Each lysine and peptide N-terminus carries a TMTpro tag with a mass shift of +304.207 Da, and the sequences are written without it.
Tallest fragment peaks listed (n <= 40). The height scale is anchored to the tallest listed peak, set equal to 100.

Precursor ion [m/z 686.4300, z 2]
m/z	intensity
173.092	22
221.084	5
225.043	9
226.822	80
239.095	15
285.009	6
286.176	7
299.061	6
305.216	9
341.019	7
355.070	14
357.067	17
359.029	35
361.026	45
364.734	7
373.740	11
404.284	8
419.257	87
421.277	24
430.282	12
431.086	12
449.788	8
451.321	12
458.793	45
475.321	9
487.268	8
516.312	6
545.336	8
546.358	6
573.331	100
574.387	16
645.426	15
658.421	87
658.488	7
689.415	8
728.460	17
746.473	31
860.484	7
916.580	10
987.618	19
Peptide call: VAVATIGAVLPG
Estimated probability: 0.99
Next best: -
Modified residues: only the fixed ones; Calculated monoisotopic mass: 1370.8458 Da; Precursor error: -0.3 ppm; Bonds covered: 9 of 11; Neutral mass: 1370.845 Da; Peptide ends: one end was not made by the enzyme; Order taken from the database: I6-G7, P11-G12
Annotation: 173.092 (y2), 286.176 (y3), 305.216 (tag ion), 404.284 (b1), 475.321 (b2), 574.387 (b3), 645.426 (b4), 728.460 (b5-H2O), 746.473 (b5), 916.580 (b7), 987.618 (b8)

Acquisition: enzyme=trypsin. Measurements were performed with Orbitrap Fusion Lumos as the instrument.